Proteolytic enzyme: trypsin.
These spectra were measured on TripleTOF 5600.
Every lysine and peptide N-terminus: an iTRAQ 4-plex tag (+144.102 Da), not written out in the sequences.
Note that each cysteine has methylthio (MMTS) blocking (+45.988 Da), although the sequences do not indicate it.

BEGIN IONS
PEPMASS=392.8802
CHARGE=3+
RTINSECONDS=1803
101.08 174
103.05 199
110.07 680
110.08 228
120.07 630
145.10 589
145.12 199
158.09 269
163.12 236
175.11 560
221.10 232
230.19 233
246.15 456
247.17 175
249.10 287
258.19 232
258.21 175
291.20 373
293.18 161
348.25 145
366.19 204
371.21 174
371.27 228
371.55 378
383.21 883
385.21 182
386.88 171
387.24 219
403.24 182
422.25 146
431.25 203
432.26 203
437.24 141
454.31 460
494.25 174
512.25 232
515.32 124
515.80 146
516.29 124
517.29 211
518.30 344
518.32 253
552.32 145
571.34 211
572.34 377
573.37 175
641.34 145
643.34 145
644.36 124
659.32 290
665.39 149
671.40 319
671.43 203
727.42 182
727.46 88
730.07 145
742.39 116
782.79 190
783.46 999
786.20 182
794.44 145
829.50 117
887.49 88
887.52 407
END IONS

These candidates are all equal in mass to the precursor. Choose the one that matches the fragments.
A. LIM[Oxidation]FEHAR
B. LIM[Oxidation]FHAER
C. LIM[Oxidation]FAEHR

LIM[Oxidation]FEHAR, choice A. Matches among the b and y ions: 8 for A, 6 for B and 5 for C.

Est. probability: 99%
Fragment ions: 246.15 = y2, 383.21 = y3, 512.25 = y4, 659.32 = y5, 371.27 = b2, 518.30 = b3, 665.39 = b4, 794.44 = b5, 366.19 = y3-NH3, 494.25 = y4-H2O, 454.31 = b3-CH4SO, 371.55 = prec-CH4SO³⁺, 386.88 = prec-H2O³⁺